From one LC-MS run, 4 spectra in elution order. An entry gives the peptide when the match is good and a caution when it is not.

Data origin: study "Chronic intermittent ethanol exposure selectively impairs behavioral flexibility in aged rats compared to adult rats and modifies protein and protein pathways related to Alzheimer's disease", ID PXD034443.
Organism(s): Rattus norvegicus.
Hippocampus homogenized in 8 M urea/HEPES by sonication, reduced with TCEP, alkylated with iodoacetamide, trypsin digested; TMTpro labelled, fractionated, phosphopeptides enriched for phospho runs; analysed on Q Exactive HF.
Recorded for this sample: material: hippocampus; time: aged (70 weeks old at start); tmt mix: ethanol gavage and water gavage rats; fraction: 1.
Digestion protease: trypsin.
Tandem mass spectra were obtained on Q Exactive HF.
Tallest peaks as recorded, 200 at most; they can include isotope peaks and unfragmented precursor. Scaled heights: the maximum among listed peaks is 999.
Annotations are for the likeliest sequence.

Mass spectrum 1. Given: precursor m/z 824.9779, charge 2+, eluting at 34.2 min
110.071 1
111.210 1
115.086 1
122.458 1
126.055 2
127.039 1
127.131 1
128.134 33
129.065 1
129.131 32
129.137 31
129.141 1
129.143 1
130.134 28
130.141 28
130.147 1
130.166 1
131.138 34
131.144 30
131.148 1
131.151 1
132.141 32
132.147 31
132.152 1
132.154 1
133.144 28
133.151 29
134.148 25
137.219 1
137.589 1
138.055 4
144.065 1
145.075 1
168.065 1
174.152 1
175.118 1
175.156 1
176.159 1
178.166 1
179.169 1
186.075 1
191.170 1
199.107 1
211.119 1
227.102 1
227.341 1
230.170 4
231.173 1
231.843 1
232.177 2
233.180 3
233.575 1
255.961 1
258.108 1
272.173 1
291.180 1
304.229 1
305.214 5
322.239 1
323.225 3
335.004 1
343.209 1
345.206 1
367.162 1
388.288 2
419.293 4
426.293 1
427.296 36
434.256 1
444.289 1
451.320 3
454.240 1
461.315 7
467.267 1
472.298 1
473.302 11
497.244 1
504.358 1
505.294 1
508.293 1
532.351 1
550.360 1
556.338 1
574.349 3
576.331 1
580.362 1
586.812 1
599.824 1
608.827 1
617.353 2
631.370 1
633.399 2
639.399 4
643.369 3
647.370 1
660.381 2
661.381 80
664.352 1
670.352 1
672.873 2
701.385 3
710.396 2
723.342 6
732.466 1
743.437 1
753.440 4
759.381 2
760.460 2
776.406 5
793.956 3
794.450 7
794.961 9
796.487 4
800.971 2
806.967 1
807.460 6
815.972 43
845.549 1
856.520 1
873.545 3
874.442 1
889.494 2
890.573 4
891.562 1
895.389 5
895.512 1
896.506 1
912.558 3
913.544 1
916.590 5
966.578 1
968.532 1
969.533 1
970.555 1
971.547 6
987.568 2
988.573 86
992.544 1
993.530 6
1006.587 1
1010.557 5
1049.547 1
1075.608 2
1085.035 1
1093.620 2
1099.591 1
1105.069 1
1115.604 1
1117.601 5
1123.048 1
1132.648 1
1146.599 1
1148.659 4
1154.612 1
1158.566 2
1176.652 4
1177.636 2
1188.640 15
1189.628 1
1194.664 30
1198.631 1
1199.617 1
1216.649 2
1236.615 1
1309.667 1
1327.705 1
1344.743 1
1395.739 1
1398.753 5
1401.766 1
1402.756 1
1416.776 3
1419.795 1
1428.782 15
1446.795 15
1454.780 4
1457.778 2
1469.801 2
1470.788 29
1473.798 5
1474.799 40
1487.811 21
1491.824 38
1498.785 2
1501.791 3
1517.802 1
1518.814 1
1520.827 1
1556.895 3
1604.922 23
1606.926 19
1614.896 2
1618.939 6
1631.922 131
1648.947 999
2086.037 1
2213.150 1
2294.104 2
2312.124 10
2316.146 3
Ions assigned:
  1648.947 precursor
  988.573 y6
  815.972 precursor-H2O²⁺
  131.138 tag reporter
  128.134 tag reporter
  129.131 tag reporter
  132.141 tag reporter
  129.137 tag reporter
  132.147 tag reporter
  131.144 tag reporter
  133.151 tag reporter
  130.141 tag reporter
  133.144 tag reporter
  130.134 tag reporter
  134.148 tag reporter
  1188.640 y8
  461.315 b1
  971.547 y6-NH3
  993.530 b6-NH3
  305.214 intact tag
  1117.601 y7
  1010.557 b6
  776.406 y4
  639.399 y3
  451.320 y1
  873.545 b5
  889.494 y5
  633.399 a3
  759.381 y4-NH3
  760.460 b4
  845.549 a5
  504.358 a2
  970.555 y6-H2O
  532.351 b2
  1099.591 y7-H2O
  743.437 b4-NH3
  129.141 tag reporter
  1198.631 b8
  992.544 b6-H2O
  132.152 tag reporter
  732.466 a4
  131.151 tag reporter
  130.147 tag reporter
  856.520 b5-NH3
  129.143 tag reporter
  599.824 b8²⁺
  131.148 tag reporter
  132.154 tag reporter
  127.131 tag reporter
Candidate: [+304.2071]-RAEVLDSTK[+304.2071], carrying a sodium ion in place of a proton (+21.982 Da) at an undetermined site, probability 40% / another sequence or form, probability 60%

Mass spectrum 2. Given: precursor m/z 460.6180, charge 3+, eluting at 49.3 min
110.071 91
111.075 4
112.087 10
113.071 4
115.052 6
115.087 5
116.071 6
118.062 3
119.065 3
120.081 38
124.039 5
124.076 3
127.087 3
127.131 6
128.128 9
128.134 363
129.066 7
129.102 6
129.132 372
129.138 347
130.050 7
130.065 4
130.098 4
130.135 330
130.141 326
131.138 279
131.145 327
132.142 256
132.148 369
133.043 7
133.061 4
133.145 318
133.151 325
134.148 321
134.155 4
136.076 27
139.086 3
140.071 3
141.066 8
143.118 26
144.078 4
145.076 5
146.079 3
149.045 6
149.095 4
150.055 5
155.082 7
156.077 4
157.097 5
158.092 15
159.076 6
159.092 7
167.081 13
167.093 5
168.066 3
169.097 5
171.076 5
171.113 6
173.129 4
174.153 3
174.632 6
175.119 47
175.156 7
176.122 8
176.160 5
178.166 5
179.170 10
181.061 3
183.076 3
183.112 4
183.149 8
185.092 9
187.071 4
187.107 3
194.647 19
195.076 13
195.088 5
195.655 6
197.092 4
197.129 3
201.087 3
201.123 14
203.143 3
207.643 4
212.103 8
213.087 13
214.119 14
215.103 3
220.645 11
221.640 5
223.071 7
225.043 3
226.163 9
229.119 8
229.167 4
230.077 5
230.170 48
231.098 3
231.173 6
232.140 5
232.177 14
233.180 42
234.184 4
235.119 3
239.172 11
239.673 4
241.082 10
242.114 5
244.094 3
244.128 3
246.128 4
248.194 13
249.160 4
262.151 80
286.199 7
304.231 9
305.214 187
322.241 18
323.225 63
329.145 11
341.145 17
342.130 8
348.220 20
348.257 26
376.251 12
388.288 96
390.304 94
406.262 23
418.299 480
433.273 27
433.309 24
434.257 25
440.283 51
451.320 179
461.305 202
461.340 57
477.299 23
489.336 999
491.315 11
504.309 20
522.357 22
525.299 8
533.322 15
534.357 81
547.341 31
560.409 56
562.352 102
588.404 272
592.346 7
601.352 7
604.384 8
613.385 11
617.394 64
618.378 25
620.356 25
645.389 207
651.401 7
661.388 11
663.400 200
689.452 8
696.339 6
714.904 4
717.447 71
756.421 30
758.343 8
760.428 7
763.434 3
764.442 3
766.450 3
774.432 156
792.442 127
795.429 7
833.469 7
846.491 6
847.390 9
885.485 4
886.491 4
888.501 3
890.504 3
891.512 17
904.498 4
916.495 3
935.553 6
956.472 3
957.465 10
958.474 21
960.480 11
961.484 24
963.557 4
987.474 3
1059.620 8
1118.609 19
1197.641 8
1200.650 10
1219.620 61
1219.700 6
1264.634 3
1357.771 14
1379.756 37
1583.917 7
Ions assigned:
  489.336 b2
  418.299 b1
  129.132 tag reporter
  132.148 tag reporter
  128.134 tag reporter
  129.138 tag reporter
  130.135 tag reporter
  131.145 tag reporter
  130.141 tag reporter
  133.151 tag reporter
  134.148 tag reporter
  133.145 tag reporter
  131.138 tag reporter
  588.404 b3
  132.142 tag reporter
  645.389 y3-H2O
  663.400 y3
  305.214 intact tag
  451.320 y1
  774.432 y4-H2O
  792.442 y4
  390.304 a1
  534.357 y2
  717.447 b4
  560.409 a3
  143.118 int AV-CO
  433.309 y1-H2O
  891.512 y5
  201.123 int VE-CO
  195.076 int ET[-18.0106]-H2O
  213.087 int ET[-18.0106]
  226.163 y1²⁺
  185.092 int ET[-18.0106]-CO
  128.128 tag reporter
  342.130 int EET[-18.0106]
  689.452 a4
  229.119 int VE
  171.113 int AV
  127.131 tag reporter
  846.491 b5
  134.155 tag reporter
Candidate: [+304.2071]-LAVEET[-18.0106]K[+304.2071], probability 85% / another sequence or form, probability 15%
Modified residues: a TMTpro tag on the N-terminus, dehydration on T6 and a TMTpro tag on K7 | Protein match: N(alpha)-acetyltransferase 15, NatA auxiliary subunit (Naa15, D3ZD89) | Order taken from the database: none

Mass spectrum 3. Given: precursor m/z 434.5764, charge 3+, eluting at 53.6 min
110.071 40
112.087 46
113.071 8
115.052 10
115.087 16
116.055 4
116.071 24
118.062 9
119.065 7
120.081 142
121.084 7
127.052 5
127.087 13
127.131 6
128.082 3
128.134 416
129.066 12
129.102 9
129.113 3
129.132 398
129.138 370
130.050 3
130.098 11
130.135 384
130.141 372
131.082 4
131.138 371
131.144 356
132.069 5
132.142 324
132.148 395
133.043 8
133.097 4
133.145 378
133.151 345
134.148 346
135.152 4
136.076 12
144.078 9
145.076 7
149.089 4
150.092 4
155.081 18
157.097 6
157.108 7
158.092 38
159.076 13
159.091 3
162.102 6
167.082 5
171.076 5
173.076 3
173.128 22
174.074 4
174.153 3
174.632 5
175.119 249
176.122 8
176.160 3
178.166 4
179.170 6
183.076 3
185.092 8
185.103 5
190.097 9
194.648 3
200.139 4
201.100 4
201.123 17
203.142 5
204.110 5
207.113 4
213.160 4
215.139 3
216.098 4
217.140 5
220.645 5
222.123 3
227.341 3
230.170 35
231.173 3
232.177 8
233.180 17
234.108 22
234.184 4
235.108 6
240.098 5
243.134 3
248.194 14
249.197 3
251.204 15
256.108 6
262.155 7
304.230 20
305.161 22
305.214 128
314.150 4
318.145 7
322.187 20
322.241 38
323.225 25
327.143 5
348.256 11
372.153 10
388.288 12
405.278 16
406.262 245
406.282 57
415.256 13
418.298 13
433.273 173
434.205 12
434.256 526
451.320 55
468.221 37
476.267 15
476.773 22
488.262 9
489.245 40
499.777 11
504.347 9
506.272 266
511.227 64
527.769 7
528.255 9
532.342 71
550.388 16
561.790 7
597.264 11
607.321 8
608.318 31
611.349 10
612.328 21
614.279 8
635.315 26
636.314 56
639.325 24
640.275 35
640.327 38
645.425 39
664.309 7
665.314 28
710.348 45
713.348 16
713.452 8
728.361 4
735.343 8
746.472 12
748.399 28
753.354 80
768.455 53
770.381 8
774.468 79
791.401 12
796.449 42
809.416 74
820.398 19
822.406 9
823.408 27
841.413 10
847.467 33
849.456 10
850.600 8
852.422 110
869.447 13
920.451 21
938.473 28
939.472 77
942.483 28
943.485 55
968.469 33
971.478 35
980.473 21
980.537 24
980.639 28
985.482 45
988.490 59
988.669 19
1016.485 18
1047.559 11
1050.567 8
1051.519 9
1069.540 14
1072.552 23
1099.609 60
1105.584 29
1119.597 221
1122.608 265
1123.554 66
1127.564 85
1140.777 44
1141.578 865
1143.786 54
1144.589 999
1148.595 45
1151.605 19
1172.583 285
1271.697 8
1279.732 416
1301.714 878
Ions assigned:
  1301.714 precursor
  128.134 tag reporter
  129.132 tag reporter
  132.148 tag reporter
  130.135 tag reporter
  133.145 tag reporter
  130.141 tag reporter
  131.138 tag reporter
  129.138 tag reporter
  131.144 tag reporter
  134.148 tag reporter
  133.151 tag reporter
  132.142 tag reporter
  506.272 y4
  175.119 y1
  120.081 imm F
  305.214 intact tag
  852.422 y7-NH3
  753.354 y6-NH3
  532.342 b2
  768.455 a4
  112.087 imm R-NH3
  796.449 b4
  489.245 y4-NH3
  645.425 b3
  158.092 y1-NH3
  640.275 y5-NH3
  980.537 b6
  305.161 y2-NH3
  322.187 y2
  405.278 a1
  869.447 y7
  504.347 a2
  488.262 y4-H2O
  770.381 y6
  176.122 y1 M+1
  157.108 y1-H2O
  121.084 imm F M+1
  127.131 tag reporter
  135.152 tag reporter
  129.113 imm R
Candidate: [+304.2071]-QVLEPSFR plus a sodium ion in place of a proton (+21.982 Da), site not determined, probability 90%

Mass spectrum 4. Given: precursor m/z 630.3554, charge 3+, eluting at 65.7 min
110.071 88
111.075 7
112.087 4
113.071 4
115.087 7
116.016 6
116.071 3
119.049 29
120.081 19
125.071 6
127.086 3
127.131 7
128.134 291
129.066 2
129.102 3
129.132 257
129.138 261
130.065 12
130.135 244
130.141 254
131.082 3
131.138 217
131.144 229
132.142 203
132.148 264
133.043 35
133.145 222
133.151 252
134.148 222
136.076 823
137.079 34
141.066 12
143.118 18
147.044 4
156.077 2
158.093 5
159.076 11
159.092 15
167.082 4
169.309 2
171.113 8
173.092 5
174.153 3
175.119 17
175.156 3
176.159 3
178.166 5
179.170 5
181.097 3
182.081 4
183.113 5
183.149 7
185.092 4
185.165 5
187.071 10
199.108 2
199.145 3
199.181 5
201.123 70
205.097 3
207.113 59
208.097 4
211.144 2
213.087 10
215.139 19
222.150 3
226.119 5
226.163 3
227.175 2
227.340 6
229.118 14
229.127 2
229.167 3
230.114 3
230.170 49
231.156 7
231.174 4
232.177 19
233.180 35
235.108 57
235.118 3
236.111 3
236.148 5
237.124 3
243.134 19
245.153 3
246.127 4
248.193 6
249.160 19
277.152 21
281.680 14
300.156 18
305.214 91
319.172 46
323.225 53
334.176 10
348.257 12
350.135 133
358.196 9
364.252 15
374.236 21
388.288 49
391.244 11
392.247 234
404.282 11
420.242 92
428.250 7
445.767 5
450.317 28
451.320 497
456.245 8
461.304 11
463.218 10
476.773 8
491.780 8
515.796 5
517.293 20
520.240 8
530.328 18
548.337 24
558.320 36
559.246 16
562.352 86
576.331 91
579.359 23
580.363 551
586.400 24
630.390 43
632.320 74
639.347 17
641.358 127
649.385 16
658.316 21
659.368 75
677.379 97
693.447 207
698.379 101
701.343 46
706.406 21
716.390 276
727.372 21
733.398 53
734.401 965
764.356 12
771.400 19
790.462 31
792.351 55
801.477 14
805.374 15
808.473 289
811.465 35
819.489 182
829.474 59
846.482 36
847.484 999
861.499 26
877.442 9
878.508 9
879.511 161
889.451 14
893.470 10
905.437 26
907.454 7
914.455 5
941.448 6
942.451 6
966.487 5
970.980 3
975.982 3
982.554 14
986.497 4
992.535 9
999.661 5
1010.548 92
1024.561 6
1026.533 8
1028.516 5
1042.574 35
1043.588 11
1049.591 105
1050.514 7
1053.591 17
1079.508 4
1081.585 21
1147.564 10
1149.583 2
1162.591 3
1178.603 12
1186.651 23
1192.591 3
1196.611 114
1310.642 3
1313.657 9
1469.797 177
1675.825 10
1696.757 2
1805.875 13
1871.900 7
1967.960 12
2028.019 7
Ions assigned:
  847.484 b6
  734.401 b5
  136.076 imm Y
  580.363 y2
  451.320 y1
  128.134 tag reporter
  808.473 y4
  716.390 b5-H2O
  132.148 tag reporter
  129.138 tag reporter
  129.132 tag reporter
  130.141 tag reporter
  133.151 tag reporter
  130.135 tag reporter
  392.247 b1
  131.144 tag reporter
  134.148 tag reporter
  133.145 tag reporter
  131.138 tag reporter
  693.447 y3
  132.142 tag reporter
  819.489 a6
  879.511 y5
  350.135 int YAN[+0.9840]
  1196.611 b9
  677.379 b4
  1010.548 b7
  576.331 b3
  305.214 intact tag
  562.352 y2-H2O
  659.368 b4-H2O
  201.123 int N[+0.9840]L-CO
  207.113 int YA-CO
  829.474 b6-H2O
  235.108 int YA
  558.320 b3-H2O
  1042.574 y6
  137.079 imm Y M+1
  790.462 y4-H2O
  861.499 y5-H2O
  548.337 a3
  277.152 int LY
  1081.585 b8
  706.406 a5
  249.160 int LY-CO
  243.134 int LE
  215.139 int LE-CO
  300.156 int AN[+0.9840]L
  143.118 int GL-CO
  1053.591 a8
  649.385 a4
  364.252 a1
  229.118 int N[+0.9840]L
  982.554 a7
  281.680 y2-H2O²⁺
  141.066 int TG-H2O
  1178.603 b9-H2O
  159.076 int TG
  461.304 a2
  463.218 int LYAN[+0.9840]
  187.071 int AN[+0.9840]
  334.176 int GLY
  992.535 b7-H2O
  456.245 int PSTGL
  171.113 int GL
  127.131 tag reporter
  1024.561 y6-H2O
  167.082 int PS-H2O
  185.092 int PS
  236.111 int YA M+1
  226.163 y1²⁺
  131.082 int TG-CO
Candidate: [+304.2071]-SPSTGLYAN[+0.9840]LEK[+304.2071], probability 99%
Modified residues: a TMTpro tag on the N-terminus, deamidation on N9 and a TMTpro tag on K12 | Protein match: NAD-dependent protein deacetylase sirtuin-2 (Sirt2, Q5RJQ4) | Order taken from the database: P2-S3